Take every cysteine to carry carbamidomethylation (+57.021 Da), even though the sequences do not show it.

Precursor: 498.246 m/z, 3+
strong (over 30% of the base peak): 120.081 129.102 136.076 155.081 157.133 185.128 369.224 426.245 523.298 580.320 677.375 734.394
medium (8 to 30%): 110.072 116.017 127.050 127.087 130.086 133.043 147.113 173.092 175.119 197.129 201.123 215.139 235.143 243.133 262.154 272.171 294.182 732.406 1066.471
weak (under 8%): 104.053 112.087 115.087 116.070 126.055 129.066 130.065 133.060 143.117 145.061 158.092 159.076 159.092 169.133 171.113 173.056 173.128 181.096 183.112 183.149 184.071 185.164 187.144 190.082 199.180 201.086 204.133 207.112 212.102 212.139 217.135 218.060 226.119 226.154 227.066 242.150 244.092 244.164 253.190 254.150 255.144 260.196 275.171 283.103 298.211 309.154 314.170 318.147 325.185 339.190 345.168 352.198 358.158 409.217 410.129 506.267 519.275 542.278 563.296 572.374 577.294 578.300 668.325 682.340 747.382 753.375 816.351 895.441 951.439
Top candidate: LALEDGCGPGPGPPR (0.99)
Modified residues: only the fixed ones
Calculated monoisotopic mass: 1491.7140 Da
Matched intensity: 58%
Backbone bonds with an ion: 12 of 14
Species: Homo sapiens
Measured neutral mass: 1491.716 Da
Fragment matches: imm R-NH3 = 112.09, int. GP-CO = 127.09, imm C(cam) = 133.04, int. DG-CO = 145.06, int. GP = 155.08, a2 = 157.13, y1-NH3 = 158.09, int. DG = 173.06, y1 = 175.12, b2 = 185.13, int. GPG = 212.10, int. LE-CO = 215.14, int. GC = 218.06, int. LE = 243.13, y2-NH3 = 255.14, y5++ = 262.15, y2 = 272.17, b3 = 298.21, int. GPGP = 309.15, int. ALE = 314.17, y7++ = 339.19, y3-NH3 = 352.20, int. LED = 358.16, y3 = 369.22, y4-NH3 = 409.22, y4 = 426.25, y5-NH3 = 506.27, y5 = 523.30, b5 = 542.28, y6-NH3 = 563.30, y6 = 580.32, y7 = 677.38, y8 = 734.39, b8 = 816.35, y10 = 951.44, y11 = 1066.47

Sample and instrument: Sample: Homo sapiens. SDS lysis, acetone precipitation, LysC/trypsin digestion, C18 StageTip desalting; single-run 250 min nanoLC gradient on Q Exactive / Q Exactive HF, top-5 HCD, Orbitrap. Proteins were proteolysed with trypsin. MS2 fragmentation method: HCD.